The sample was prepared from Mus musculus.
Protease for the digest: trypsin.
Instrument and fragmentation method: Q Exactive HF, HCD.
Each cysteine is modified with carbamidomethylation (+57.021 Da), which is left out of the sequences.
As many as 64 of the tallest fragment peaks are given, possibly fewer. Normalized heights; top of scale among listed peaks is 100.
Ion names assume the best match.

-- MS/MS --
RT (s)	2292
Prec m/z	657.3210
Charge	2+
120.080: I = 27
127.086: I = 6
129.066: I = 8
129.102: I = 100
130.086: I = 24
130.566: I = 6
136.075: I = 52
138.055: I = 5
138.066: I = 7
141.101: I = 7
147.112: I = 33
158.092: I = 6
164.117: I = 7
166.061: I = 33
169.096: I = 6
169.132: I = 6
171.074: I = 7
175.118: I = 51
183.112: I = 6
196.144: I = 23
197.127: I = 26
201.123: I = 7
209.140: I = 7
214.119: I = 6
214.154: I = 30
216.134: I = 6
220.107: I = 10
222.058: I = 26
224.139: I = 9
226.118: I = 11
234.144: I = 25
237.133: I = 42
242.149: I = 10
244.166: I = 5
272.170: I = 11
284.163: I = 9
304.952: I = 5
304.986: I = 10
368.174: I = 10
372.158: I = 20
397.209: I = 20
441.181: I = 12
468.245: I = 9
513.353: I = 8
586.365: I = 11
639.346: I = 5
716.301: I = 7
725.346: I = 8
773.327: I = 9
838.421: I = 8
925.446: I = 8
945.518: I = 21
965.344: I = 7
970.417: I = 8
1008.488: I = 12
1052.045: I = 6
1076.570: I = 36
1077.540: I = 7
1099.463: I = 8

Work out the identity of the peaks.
[(147.112, "y1"), (234.144, "y2"), (397.209, "y3"), (468.245, "y4"), (725.346, "y6"), (838.421, "y7"), (925.446, "y8"), (242.149, "b2"), (129.102, "y1-H2O"), (130.086, "y1-NH3"), (216.134, "y2-H2O"), (224.139, "b2-H2O"), (372.158, "b3-NH3"), (214.154, "a2"), (136.075, "immonium Y")]

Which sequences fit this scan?
QIM[Oxidation]SLEQAYSK
Certainty: confident, 99%
Runners-up: nothing close